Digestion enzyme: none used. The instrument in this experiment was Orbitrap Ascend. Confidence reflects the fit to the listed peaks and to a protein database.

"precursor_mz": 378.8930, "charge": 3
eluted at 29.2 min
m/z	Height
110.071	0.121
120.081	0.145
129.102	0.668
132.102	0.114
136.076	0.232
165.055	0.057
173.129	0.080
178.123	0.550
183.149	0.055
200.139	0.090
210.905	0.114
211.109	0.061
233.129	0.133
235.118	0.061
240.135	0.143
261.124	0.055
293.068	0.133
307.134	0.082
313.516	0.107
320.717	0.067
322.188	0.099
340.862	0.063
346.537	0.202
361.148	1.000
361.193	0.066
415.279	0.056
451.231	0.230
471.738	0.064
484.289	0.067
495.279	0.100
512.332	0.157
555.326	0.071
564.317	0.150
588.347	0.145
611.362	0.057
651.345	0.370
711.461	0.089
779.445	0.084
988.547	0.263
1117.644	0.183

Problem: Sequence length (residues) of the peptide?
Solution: 9 residues.

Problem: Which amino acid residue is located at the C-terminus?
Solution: F, phenylalanine.

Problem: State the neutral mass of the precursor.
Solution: By the relation M = (m/z − 1.00728) × 3, M is 1133.657 Da.

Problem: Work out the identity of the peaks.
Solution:
y2: 322.188
y3: 451.231
y4: 564.317
y5: 651.345
y6: 779.445
y8-H2O: 988.547
y8-NH3 2+: 495.279
b2-NH3: 240.135
b2-H2O 2+: 120.081

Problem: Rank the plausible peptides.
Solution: KQVKSIERF, firm

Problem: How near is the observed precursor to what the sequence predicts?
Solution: The computed m/z is 378.8925; the error is therefore +1.3 ppm.

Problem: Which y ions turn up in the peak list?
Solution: y2, y3, y4, y5 and y6.

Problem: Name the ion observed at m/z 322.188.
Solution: The peak at m/z 322.188 belongs to y2, i.e. the last 2 residues (RF), charge 1+.